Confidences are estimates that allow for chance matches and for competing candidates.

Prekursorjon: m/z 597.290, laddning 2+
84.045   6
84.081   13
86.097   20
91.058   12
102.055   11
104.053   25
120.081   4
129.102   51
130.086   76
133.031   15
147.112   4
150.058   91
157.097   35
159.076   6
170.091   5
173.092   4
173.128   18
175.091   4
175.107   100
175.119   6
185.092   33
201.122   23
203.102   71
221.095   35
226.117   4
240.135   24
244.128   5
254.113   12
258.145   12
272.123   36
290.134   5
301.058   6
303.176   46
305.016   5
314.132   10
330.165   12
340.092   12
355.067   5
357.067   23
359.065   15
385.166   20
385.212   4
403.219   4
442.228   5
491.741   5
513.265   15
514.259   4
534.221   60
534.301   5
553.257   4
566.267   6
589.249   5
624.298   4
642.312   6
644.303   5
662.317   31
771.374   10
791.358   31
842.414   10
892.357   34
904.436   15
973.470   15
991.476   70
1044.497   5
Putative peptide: TTSLEKPSEAM
Probability correct: 0.99
Other contenders: none
Modifications: none | Monoisotopic mass: 1192.5646 Da | Intensity explained: 60% | Observed mass: 1192.565 Da | Peptide ends: one end was not made by the enzyme | Stretches of unproven order: P7-E9
Labelled peaks:
  150.06 y1
  221.10 y2
  534.22 y5
  662.32 y6
  791.36 y7
  904.44 y8
  991.48 y9
  203.10 b2
  290.13 b3
  403.22 b4
  644.30 y6-H2O
  185.09 b2-H2O
  272.12 b3-H2O
  175.11 a2
  173.13 internal SL-CO
  201.12 internal SL
  240.14 internal EK-H2O
  258.15 internal EK
  314.13 internal PSE
  330.17 internal SLE
  442.23 internal EKPS
  84.05 E-H2O immonium
  84.08 K-NH3 immonium
  86.10 L/I immonium
  102.06 E immonium
  104.05 M immonium

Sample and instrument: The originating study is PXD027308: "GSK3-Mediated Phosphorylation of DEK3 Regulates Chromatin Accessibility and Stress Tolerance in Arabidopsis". Organism of origin: Arabidopsis thaliana. Experimental condition: material: seedling nuclei; time: 10 days old; genotype: DEK3 T313A-GFP (phospho-null); treatment: GFP immunoprecipitation; extract: anti-GFP pull-down of cross-linked nuclear extract. The protease used was trypsin. Fragmentation by HCD; spectra measured on Q Exactive.